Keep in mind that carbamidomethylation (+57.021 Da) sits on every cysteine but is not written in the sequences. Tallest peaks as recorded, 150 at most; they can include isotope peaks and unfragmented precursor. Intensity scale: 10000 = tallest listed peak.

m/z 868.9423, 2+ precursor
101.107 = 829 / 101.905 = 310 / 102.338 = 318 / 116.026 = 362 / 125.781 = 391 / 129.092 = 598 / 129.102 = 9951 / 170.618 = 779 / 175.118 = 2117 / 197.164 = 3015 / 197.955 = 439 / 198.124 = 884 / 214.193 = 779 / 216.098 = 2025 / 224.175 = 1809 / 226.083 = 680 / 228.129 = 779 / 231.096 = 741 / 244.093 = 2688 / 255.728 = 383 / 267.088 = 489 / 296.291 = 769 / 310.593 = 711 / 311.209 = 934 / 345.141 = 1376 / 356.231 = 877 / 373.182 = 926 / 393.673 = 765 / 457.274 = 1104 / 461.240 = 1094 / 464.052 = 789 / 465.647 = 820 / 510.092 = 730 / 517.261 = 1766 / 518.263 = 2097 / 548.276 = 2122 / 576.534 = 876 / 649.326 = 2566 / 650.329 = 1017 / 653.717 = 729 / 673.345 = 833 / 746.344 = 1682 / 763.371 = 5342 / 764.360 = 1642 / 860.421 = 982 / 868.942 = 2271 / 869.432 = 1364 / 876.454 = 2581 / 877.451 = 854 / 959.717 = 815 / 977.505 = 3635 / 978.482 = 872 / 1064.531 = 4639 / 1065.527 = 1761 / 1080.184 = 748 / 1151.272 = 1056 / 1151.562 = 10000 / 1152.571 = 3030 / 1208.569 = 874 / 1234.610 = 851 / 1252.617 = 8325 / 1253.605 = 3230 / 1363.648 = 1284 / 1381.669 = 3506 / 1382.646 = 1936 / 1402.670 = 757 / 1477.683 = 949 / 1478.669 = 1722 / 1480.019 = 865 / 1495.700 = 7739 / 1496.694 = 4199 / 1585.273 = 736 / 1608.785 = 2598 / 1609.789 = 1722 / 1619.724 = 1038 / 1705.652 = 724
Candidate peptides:
* KINETSSTINTSANTR	almost certain, 99%
PTMs: none
Chemical formula: C69H121N23O29
Calculated monoisotopic mass: 1735.8701 Da
Precursor mass error: -0.0 ppm
Backbone bonds with an ion: 13 of 15
Interpreted peaks: [(175.12, "y1"), (461.24, "y4"), (548.28, "y5"), (649.33, "y6"), (763.37, "y7"), (876.45, "y8"), (977.51, "y9"), (1064.53, "y10"), (1151.56, "y11"), (1252.62, "y12"), (1381.67, "y13"), (1495.70, "y14"), (1608.79, "y15"), (356.23, "b3"), (673.35, "b6"), (373.18, "y3-NH3"), (746.34, "y7-NH3"), (1234.61, "y12-H2O"), (1363.65, "y13-H2O"), (1477.68, "y14-H2O"), (1478.67, "y14-NH3"), (224.18, "b2-H2O"), (101.11, "a1"), (214.19, "a2"), (860.42, "parent-NH3++"), (868.94, "parent++"), (216.10, "int(NT)"), (226.08, "int(NE-H2O)"), (231.10, "int(ET)"), (244.09, "int(NE)"), (345.14, "int(NET)"), (650.33, "y6 isotope"), (877.45, "y8 isotope"), (1065.53, "y10 isotope"), (1152.57, "y11 isotope"), (1496.69, "y14 isotope"), (1609.79, "y15 isotope")]

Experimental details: Experimental condition: run type: standard. How were the ions fragmented? By HCD. Source: synthetic peptides.